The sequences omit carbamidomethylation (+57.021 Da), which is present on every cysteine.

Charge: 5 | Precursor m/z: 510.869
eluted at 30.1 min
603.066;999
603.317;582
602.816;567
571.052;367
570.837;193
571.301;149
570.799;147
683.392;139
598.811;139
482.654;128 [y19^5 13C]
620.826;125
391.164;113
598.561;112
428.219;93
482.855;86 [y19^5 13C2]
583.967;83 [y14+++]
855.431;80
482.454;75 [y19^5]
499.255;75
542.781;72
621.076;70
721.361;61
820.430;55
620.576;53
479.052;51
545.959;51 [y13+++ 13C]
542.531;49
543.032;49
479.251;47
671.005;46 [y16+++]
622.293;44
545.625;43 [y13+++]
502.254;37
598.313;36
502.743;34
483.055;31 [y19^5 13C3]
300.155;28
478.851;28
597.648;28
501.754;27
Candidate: AAQIRNFDDENLIDKKNARRY, probability 60%
Precursor neutral mass: 2549.309 Da

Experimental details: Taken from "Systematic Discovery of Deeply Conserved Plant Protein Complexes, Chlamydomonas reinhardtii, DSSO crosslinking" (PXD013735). Sample species: Chlamydomonas reinhardtii. Co-fractionation and crosslinking mass spectrometry to discover conserved protein complexes in Chlamydomonas reinhardtii. A native cell extract was separated by size exclusion chromatography. Each fraction was crosslinked with DSSO and digested with trypsin or chymotrypsin, and each digest was run twice. Experimental condition: run type: fraction series; strain: UTEX 90; material: whole-cell native extract; treatment: DSSO crosslinking (0.5 mM, 1 hour); extract: size exclusion chromatography fraction of native extract; fraction: SEC fraction 14. Proteins were digested with chymotrypsin. Instrument and fragmentation method: Orbitrap Fusion Lumos, CID.